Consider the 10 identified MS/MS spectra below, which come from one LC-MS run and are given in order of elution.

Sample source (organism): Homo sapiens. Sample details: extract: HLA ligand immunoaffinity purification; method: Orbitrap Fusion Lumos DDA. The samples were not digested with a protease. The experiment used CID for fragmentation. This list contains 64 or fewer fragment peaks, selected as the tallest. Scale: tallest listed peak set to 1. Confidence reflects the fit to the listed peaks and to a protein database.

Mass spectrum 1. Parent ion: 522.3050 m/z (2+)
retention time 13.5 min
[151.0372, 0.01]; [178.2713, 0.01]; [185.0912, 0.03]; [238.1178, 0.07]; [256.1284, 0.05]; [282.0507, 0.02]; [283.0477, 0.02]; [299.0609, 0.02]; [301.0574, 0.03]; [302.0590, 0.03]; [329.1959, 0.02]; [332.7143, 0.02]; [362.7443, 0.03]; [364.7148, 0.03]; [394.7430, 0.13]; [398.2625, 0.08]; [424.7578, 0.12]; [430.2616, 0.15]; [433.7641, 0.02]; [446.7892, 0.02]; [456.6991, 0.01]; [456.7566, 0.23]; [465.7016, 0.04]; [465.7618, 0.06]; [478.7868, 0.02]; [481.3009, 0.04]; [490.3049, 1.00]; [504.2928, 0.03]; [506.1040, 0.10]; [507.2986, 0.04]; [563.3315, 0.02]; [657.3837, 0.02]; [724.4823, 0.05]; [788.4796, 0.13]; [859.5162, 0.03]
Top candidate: SPAPKRM[Oxidation]KL, probability 0.99
Identified fragments: 185.0912 b2, 238.1178 b3-18, 256.1284 b3, 362.7443 y6-64^2+, 394.7430 y6^2+, 398.2625 y7-64^2+, 430.2616 y7^2+, 446.7892 y8-64^2+, 456.7566 b8^2+, 478.7868 y8^2+, 490.3049 precursor-64^2+, 563.3315 y4, 657.3837 int. PKRM[Oxidation]K, 724.4823 y6-64, 788.4796 y6, 859.5162 y7

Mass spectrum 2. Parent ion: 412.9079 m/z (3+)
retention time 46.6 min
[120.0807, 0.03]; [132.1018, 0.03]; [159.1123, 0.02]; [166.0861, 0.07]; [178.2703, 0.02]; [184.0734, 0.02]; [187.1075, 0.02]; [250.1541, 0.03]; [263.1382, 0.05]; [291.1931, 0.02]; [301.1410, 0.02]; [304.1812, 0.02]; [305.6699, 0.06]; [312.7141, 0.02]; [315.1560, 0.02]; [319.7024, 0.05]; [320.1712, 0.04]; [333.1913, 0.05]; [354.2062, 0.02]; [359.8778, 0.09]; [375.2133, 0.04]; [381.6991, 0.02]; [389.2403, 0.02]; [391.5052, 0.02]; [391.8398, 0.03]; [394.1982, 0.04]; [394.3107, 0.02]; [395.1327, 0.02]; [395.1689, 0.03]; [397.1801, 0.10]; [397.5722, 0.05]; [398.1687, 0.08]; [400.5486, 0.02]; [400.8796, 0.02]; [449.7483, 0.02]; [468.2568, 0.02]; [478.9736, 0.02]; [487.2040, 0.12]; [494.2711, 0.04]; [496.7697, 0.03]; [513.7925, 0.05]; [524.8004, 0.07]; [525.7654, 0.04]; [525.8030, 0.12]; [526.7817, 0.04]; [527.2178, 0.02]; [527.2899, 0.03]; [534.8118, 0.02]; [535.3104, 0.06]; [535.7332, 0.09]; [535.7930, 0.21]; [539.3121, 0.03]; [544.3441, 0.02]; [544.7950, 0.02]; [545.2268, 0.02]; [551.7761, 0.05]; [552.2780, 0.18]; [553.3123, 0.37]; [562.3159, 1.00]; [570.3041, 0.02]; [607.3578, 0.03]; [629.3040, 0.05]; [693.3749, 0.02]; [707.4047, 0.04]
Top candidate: LPRYYKNIGL, probability 0.99
Identified fragments: 132.1018 y1, 320.1712 int. RY, 354.2062 y6^2+, 375.2133 y9^3+, 468.2568 b7^2+, 513.7925 y8^2+, 524.8004 b8^2+, 544.3441 y5, 544.7950 b9-17^2+, 553.3123 b9^2+, 562.3159 y9^2+, 693.3749 b5, 707.4047 y6

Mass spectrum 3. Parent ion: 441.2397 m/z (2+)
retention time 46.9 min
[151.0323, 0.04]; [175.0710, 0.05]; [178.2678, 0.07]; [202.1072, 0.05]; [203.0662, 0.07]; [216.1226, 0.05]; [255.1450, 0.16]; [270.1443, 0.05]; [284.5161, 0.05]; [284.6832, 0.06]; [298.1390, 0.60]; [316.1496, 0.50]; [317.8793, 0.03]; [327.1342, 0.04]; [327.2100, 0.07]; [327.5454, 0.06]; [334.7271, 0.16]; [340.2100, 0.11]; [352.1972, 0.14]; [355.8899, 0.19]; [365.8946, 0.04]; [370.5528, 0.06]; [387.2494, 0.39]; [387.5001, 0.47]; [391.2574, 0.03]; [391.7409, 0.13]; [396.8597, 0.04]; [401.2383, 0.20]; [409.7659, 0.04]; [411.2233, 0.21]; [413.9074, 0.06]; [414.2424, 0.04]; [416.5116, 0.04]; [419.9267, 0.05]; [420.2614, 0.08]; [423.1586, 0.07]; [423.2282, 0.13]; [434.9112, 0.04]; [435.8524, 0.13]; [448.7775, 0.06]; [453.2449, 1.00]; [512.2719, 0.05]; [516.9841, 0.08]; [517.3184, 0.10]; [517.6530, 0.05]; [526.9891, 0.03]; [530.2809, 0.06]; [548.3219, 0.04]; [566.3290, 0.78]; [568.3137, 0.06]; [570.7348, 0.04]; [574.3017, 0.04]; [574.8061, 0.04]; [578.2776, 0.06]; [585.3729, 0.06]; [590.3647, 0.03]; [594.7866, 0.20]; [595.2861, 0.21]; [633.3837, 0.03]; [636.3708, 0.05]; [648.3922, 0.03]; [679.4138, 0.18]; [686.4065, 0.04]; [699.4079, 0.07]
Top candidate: DSLITPHV, probability 0.99
Identified fragments: 175.0710 a2, 203.0662 b2, 255.1450 y2, 298.1390 b3-18, 316.1496 b3, 340.2100 y6^2+, 352.1972 y3, 411.2233 b4-18, 453.2449 y4, 512.2719 b5-18, 530.2809 b5, 548.3219 y5-18, 566.3290 y5, 679.4138 y6

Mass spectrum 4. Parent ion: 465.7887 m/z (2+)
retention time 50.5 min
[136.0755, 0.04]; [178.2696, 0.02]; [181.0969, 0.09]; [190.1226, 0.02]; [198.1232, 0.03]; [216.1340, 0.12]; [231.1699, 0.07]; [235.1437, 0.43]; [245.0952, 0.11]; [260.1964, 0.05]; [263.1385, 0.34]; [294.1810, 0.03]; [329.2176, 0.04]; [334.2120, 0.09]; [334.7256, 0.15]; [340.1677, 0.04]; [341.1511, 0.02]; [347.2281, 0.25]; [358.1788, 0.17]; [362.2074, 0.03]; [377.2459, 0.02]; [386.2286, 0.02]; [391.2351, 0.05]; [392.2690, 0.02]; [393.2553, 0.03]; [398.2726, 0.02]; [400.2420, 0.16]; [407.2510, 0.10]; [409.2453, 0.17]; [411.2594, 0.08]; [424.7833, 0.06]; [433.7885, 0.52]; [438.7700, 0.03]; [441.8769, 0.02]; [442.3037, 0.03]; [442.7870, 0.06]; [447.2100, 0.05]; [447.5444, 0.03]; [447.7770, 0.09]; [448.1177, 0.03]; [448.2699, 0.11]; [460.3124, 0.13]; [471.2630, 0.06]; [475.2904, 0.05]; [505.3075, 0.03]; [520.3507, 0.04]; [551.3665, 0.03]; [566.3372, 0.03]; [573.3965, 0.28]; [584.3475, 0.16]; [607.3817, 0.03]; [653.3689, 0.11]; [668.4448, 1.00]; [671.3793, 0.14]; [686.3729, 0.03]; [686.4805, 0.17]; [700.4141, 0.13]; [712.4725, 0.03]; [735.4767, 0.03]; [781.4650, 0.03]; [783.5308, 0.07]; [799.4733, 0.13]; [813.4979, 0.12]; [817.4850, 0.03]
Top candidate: M[Oxidation]PILISKI, probability 0.99
Identified fragments: 181.0969 b2-64, 245.0952 b2, 260.1964 y2, 294.1810 b3-64, 329.2176 y3-18, 340.1677 b3-18, 347.2281 y3, 358.1788 b3, 391.2351 b7-18^2+, 392.2690 y7^2+, 400.2420 b7^2+, 433.7885 precursor-64^2+, 442.3037 y4-18, 460.3124 y4, 471.2630 b4, 520.3507 b5-64, 566.3372 b5-18, 573.3965 y5, 584.3475 b5, 607.3817 b6-64, 653.3689 b6-18, 671.3793 b6, 686.4805 y6, 735.4767 b7-64, 781.4650 b7-18, 783.5308 y7, 799.4733 b7

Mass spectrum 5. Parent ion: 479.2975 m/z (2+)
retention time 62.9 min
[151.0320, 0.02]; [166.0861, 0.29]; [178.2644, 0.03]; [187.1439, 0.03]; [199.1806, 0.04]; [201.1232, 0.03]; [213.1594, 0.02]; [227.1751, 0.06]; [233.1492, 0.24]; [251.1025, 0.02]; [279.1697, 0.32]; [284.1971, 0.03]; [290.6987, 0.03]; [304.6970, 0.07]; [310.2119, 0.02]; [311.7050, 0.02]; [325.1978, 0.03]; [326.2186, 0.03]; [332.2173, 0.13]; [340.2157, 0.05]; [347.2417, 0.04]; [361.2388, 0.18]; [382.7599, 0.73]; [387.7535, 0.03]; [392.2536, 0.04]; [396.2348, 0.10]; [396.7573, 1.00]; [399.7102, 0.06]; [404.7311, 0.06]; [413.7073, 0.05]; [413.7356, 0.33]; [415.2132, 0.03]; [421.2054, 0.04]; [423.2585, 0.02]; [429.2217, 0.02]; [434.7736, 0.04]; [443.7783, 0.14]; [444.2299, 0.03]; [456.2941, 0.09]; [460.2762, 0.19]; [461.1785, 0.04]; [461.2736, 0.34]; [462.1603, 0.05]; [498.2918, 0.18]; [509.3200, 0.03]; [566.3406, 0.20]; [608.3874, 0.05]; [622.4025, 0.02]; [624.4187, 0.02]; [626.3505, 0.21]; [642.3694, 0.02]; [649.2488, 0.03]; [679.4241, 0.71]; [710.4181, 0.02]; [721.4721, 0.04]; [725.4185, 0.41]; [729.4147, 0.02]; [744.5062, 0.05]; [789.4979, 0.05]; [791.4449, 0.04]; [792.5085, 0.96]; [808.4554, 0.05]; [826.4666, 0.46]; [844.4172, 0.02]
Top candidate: APARGLLLF, probability 0.90; alternatively PARIQLIF, probability 0.05
Identified fragments under the best match: 166.0861 y1, 199.1806 int. LL-28, 227.1751 int. LL, 279.1697 y2, 284.1971 int. GLL, 325.1978 int. PAR, 340.2157 b7^2+, 387.7535 b8-18^2+, 392.2536 y3, 396.2348 b4, 396.7573 b8^2+, 443.7783 y8^2+, 566.3406 b6, 608.3874 int. PARGLL, 679.4241 b7, 789.4979 y7, 792.5085 b8

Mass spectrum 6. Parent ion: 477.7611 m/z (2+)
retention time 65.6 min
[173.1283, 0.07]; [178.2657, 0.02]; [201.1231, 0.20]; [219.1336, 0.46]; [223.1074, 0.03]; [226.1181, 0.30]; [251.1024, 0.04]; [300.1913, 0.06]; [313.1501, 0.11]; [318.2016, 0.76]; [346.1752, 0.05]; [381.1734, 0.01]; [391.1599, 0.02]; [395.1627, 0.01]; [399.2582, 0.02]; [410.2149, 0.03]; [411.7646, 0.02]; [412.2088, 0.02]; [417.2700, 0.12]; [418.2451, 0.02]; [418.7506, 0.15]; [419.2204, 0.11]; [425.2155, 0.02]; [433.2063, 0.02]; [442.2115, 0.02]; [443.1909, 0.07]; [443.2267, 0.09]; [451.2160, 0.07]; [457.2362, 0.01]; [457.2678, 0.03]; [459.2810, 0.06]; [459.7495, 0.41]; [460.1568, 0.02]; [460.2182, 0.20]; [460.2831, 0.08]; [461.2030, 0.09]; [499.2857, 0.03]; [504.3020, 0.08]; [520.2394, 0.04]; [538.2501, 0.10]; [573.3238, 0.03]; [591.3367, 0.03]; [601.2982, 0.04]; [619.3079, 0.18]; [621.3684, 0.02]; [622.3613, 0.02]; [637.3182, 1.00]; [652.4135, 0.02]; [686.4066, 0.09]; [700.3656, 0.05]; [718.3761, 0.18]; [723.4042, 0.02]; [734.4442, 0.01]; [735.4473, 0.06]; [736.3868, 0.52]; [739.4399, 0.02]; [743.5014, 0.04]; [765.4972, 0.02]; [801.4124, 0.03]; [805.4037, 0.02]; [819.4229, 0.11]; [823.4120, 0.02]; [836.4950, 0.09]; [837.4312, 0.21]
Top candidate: YSLSSVVTV, probability 0.99
Identified fragments: 201.1231 y2-18, 219.1336 y2, 223.1074 a2, 251.1024 b2, 300.1913 y3-18, 318.2016 y3, 346.1752 b3-18, 399.2582 y4-18, 417.2700 y4, 433.2063 b4-18, 451.2160 b4, 504.3020 y5, 520.2394 b5-18, 538.2501 b5, 573.3238 y6-18, 591.3367 y6, 619.3079 b6-18, 637.3182 b6, 686.4066 y7-18, 718.3761 b7-18, 736.3868 b7, 819.4229 b8-18, 837.4312 b8

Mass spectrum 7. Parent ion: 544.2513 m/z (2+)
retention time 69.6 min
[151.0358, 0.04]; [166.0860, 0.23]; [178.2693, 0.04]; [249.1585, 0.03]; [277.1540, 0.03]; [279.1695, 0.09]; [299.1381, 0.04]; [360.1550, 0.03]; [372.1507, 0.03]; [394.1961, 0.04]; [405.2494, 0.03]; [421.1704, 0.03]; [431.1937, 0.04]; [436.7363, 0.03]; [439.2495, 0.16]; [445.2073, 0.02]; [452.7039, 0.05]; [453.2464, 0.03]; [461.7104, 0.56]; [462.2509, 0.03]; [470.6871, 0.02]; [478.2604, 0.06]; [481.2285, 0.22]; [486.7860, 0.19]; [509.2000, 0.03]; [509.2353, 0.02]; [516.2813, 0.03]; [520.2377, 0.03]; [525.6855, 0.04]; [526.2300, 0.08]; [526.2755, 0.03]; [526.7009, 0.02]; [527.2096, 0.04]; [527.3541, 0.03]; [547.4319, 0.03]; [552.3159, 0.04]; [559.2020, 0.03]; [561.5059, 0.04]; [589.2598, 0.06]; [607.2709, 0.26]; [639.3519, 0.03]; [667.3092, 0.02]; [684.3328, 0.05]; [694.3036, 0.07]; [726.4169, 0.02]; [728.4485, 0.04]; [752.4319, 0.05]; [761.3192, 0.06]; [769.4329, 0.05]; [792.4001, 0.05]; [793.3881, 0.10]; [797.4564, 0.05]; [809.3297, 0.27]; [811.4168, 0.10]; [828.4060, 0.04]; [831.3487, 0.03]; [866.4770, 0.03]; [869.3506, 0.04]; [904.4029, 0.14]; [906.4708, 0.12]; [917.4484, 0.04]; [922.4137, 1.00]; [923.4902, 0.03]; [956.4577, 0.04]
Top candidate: QYESVSDLF, probability 0.99
Identified fragments: 166.0860 y1, 279.1695 y2, 394.1961 y3, 421.1704 b3, 481.2285 y4, 589.2598 b5-18, 607.2709 b5, 694.3036 b6, 809.3297 b7, 904.4029 b8-18, 922.4137 b8

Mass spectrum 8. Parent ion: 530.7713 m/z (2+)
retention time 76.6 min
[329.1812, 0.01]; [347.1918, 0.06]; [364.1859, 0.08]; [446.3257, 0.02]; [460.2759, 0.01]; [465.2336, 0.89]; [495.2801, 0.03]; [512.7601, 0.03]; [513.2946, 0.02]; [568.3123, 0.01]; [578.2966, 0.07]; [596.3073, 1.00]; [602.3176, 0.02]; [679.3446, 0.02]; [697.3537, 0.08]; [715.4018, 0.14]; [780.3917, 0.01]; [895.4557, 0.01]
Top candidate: VYSFVTPTF, probability 0.90
Identified fragments: 364.1859 y3, 465.2336 y4, 568.3123 a5, 578.2966 b5-18, 596.3073 b5, 679.3446 b6-18, 697.3537 b6, 780.3917 y7-18, 895.4557 b8

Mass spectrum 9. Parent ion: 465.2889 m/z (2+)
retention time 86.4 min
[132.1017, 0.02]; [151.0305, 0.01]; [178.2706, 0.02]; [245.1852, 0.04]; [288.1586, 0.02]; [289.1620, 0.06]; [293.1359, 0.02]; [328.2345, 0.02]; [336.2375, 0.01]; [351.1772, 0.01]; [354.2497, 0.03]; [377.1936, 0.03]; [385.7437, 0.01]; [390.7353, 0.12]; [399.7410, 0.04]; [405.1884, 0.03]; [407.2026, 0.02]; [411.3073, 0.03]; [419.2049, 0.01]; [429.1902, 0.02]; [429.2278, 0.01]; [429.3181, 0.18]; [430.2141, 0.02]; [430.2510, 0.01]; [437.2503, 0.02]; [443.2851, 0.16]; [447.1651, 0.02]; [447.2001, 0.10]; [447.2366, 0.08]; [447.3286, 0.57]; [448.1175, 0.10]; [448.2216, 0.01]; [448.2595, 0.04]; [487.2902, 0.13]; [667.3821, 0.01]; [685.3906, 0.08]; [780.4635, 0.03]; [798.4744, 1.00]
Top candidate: IPYIPTLI, probability 0.85
Identified fragments: 132.1017 y1, 245.1852 y2, 443.2851 y4, 487.2902 b4, 667.3821 b6-18, 685.3906 b6, 780.4635 b7-18, 798.4744 b7

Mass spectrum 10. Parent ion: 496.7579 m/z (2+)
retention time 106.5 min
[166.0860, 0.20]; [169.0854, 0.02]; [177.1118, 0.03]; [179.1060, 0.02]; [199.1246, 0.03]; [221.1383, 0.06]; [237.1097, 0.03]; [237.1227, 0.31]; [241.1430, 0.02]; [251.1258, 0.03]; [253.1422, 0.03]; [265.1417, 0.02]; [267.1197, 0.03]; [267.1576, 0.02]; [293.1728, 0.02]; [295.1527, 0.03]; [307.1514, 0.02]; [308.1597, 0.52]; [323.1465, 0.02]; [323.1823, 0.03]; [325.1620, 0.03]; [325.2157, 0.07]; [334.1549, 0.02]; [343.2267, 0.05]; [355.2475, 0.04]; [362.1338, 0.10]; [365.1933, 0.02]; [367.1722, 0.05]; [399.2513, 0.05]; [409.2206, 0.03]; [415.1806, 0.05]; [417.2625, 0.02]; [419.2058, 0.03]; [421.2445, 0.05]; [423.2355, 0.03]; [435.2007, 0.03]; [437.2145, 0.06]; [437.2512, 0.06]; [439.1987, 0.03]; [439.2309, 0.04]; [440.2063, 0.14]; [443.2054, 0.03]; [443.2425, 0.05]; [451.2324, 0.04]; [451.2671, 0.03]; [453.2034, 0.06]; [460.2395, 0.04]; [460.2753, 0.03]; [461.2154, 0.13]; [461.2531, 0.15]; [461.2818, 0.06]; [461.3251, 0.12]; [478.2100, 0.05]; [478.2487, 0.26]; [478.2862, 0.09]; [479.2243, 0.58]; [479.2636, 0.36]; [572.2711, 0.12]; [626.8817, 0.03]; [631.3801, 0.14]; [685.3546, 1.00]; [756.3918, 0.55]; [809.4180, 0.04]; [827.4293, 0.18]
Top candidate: [Gln->pyro-Glu]-QYSPLLAAF, probability 0.99
Identified fragments: 166.0860 y1, 237.1227 y2, 308.1597 y3, 362.1338 b3, 421.2445 y4, 572.2711 b5, 631.3801 y6, 685.3546 b6, 756.3918 b7, 809.4180 b8-18, 827.4293 b8